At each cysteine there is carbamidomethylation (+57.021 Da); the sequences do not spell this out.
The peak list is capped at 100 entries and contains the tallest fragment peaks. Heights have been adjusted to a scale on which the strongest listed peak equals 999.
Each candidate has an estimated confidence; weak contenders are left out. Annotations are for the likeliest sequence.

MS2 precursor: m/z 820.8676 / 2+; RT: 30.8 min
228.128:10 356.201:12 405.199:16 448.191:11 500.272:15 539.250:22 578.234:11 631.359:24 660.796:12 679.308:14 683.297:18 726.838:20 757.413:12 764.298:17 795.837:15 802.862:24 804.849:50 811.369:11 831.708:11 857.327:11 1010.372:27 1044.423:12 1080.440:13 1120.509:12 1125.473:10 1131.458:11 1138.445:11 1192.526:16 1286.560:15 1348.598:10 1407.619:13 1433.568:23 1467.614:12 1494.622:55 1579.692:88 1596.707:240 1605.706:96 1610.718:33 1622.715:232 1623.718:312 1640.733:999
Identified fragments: y3 +EEK (405.199), y5 +IL (631.359), b11 (1010.372), b15 (1494.622), y4-18 (500.272), y11-17^2 (578.234), y14-17^2 (726.838), prec (1640.733)
Peptide call: GNLALSGGATDILEEK with an iron(III) ion in place of three protons (+52.911 Da); the site is not settled
ID confidence: 30%
Not ruled out: none close
Measured neutral mass: 1639.721 Da

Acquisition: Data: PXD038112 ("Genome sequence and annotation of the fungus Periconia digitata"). Taxonomy: Periconia digitata. Sample conditions: strain: Y3 (CNCM I-4278); material: mycelium. The peptides come from proteins digested with trypsin. MS used: timsTOF Pro.